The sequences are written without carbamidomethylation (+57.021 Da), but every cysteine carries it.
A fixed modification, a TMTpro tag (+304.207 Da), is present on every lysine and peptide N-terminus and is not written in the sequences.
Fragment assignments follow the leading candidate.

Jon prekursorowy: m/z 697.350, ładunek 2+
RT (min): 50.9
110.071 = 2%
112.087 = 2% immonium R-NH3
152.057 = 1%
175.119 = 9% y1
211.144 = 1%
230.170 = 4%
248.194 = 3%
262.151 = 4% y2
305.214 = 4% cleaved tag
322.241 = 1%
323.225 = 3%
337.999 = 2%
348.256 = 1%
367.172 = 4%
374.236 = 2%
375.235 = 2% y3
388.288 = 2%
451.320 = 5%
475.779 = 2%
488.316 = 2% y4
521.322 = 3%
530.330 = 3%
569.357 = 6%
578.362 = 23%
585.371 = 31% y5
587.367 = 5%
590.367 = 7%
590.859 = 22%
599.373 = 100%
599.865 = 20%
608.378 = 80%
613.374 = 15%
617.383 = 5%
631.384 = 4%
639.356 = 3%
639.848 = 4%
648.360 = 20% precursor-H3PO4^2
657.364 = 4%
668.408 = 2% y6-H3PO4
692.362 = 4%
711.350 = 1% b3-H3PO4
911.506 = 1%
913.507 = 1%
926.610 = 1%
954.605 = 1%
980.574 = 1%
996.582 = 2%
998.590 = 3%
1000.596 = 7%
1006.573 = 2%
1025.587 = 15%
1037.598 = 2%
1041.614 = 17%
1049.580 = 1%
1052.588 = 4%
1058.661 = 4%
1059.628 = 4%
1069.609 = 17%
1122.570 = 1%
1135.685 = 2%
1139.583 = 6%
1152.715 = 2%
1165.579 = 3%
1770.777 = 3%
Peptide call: S(+79.97)RT(+79.97)PLISR
How sure: 90%
Alternatives: -
Modifications: phosphorylation on S1 and phosphorylation on T3 | Molecular formula: C47[13C]7H99N15[15N]2O21P2 | Monoisotopic mass: 1392.6852 Da | Explained intensity: 15% | Backbone bonds with an ion: 5 of 7 | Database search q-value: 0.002

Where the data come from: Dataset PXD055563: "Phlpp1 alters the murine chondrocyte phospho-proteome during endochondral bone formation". Origin (species): Mus musculus. Proteolysis was carried out with trypsin. The data come from Orbitrap Fusion Lumos.